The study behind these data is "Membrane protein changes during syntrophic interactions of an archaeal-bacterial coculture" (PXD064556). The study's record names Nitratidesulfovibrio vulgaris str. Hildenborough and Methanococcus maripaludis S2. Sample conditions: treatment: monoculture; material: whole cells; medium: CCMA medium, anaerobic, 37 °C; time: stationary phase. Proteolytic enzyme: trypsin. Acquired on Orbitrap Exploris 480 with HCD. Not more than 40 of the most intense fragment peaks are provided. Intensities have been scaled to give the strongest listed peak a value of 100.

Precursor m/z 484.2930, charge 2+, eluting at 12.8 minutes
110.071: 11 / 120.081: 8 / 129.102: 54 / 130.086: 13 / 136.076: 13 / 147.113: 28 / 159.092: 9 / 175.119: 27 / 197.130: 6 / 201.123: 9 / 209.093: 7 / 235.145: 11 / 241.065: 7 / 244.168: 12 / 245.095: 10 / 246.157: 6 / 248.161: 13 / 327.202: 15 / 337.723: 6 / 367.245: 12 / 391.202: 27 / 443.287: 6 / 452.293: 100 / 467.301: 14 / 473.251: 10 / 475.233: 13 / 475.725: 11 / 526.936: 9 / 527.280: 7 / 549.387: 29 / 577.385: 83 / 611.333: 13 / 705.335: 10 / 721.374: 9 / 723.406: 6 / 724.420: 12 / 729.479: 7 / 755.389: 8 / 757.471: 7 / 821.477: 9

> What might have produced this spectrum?
RPLPLPM(+15.99)K 99%

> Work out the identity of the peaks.
147.113 [y1 +K]; 391.202 [y3 +PM(+15.99)]; 367.245 [b3 +RPL]; 577.385 [b5 +PL]; 337.723 [b6(2+) +P]; 821.477 [b7 +M(+15.99)]; 129.102 [y1-18]; 130.086 [y1-17]; 327.202 [y3-64]; 757.471 [b7-64]; 549.387 [a5]; 452.293 [parent-64(2+)]

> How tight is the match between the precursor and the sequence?
The theoretical value, m/z 484.2915, yields a relative error of +3.1 ppm.

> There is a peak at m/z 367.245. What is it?
What appears at m/z 367.245 is b3, namely the first 3 residues (RPL), charge 1+.

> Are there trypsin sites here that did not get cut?
There are none.